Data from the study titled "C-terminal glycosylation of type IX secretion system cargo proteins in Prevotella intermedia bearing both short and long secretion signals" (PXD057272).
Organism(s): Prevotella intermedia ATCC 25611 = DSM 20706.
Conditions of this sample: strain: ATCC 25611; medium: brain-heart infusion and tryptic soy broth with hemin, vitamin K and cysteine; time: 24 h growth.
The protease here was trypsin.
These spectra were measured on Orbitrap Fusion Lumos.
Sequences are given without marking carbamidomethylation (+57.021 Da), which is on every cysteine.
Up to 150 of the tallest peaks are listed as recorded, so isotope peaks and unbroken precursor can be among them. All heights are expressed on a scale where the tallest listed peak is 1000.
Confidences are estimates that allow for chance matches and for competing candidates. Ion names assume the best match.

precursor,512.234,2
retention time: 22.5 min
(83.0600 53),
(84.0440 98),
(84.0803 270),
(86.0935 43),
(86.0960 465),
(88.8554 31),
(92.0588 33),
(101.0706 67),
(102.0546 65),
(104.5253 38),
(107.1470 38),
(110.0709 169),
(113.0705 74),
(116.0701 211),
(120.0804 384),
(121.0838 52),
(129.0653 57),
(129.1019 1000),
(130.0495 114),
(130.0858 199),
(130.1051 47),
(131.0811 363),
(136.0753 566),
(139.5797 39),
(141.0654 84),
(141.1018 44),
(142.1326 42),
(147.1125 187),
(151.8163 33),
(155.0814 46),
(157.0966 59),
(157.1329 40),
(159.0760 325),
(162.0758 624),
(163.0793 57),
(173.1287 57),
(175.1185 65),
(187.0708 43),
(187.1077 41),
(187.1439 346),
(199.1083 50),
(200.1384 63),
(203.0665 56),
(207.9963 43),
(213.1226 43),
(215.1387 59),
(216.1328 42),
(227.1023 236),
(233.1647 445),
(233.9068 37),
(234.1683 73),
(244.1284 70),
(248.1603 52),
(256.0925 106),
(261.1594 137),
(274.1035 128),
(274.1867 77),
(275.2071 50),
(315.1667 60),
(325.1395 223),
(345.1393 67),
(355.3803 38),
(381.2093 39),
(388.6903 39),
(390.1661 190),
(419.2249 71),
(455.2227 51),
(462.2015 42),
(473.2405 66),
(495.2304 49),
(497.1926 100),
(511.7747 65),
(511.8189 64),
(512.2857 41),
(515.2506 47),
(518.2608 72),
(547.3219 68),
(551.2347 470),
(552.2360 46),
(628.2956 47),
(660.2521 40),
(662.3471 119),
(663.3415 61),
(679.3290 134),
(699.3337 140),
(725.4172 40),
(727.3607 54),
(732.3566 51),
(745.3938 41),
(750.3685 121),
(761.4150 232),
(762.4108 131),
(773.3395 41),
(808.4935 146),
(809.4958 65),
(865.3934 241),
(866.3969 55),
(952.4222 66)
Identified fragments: 84.0440: E-H2O immonium | 84.0803: K-NH3 immonium | 102.0546: E immonium | 131.0811: a2 | 136.0753: Y immonium | 141.0654: b2-H2O | 159.0760: b2 | 162.0758: y1 | 163.0793: y1 13C | 256.0925: b3-H2O | 274.1035: b3 | 315.1667: int. DAK | 325.1395: y2 | 345.1393: b4 | 390.1661: int. PEY | 455.2227: b5-H2O | 473.2405: b5 | 518.2608: int. KPEY | 551.2347: y4 | 552.2360: y4 13C | 679.3290: y5 | 699.3337: b7 | 732.3566: y6-H2O | 750.3685: y6 | 865.3934: y7 | 866.3969: y7 13C | 952.4222: y8
Proposed sequence: ASDAKPEYE[Methyl] (confidence 90%)
Intensity explained: 39%
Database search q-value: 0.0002
Measured neutral mass: 1022.453 Da
Residues the ladder does not order: P6-E7